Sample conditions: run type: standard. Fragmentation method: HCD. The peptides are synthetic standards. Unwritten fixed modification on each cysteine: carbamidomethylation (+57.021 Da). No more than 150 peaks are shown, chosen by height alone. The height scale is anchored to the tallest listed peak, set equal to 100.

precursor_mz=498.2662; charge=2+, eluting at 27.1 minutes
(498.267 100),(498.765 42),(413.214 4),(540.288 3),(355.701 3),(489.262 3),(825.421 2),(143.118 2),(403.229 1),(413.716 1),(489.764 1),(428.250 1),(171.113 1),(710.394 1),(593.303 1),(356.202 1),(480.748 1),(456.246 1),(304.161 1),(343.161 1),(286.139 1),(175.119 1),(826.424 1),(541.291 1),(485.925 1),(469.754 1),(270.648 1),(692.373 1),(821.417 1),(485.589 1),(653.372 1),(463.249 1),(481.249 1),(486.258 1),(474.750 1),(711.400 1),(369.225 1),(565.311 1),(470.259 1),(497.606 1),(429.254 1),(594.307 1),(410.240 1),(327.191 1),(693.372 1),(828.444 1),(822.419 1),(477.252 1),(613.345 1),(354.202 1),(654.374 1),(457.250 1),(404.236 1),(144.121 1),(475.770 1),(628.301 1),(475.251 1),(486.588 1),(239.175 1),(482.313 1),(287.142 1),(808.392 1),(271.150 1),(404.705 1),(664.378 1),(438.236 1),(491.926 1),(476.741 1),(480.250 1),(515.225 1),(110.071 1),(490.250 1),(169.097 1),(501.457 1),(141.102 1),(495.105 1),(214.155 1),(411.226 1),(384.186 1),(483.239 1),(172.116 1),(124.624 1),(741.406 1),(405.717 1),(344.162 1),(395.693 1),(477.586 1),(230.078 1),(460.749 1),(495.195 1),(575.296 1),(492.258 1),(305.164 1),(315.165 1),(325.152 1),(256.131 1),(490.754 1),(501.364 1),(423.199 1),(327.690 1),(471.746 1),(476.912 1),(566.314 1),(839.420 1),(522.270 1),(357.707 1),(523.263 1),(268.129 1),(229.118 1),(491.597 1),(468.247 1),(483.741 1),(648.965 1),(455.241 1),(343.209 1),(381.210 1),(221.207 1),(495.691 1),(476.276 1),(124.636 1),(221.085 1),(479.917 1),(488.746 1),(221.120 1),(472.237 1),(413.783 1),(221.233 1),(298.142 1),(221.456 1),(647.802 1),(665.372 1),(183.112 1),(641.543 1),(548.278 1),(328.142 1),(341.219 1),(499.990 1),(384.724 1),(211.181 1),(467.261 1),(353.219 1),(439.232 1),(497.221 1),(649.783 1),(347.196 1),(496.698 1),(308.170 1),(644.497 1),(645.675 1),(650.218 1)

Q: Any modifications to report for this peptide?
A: No modifications to list.

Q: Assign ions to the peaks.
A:
ion	m/z
y1	175.119
y2	304.161
y3	403.229
y4	540.288
y4++	270.648
y5	653.372
y5++	327.191
y6	710.394
y6++	355.701
y7	825.421
y7++	413.214
y8++	469.754
b2	171.113
b3	286.139
b4	343.161
b5	456.246
b6	593.303
b7	692.373
b8	821.417
y4-NH3	523.263
y7-NH3	808.392
y7-NH3++	404.705
y8-H2O++	460.749
b3-H2O	268.129
b4-H2O	325.152
b5-H2O	438.236
b6-H2O	575.296
a2	143.118
a4	315.165
a5	428.250
a6	565.311
a7	664.378
precursor-H2O++	489.262
precursor++	498.267
internal-LD	229.118
internal-GLH	308.170
internal-DGLH	423.199
imm. H	110.071
a2 iso1	144.121
b2 iso1	172.116
y4++ iso1	271.150
b3 iso1	287.142
y2 iso1	305.164
y5++ iso1	327.690
b4 iso1	344.162
y6++ iso1	356.202
y3 iso1	404.236
y7++ iso1	413.716
a5 iso1	429.254
b5 iso1	457.250
y8++ iso1	470.259
precursor-H2O++ iso1	489.764
precursor++ iso1	498.765
y4 iso1	541.291
a6 iso1	566.314
b6 iso1	594.307
y5 iso1	654.374
b7 iso1	693.372
y6 iso1	711.400
y7 iso1	826.424

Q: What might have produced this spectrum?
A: GLDGLHVER
Probability correct: 0.99
Looks chimeric with: APSGAMLPPR, charge 2, m/z 498.77; its peaks: b2 169.097, b3 256.131, y3 369.225, b5 384.186, b6 515.225, y5 613.345, y7 741.406, b9 822.419, y8 828.444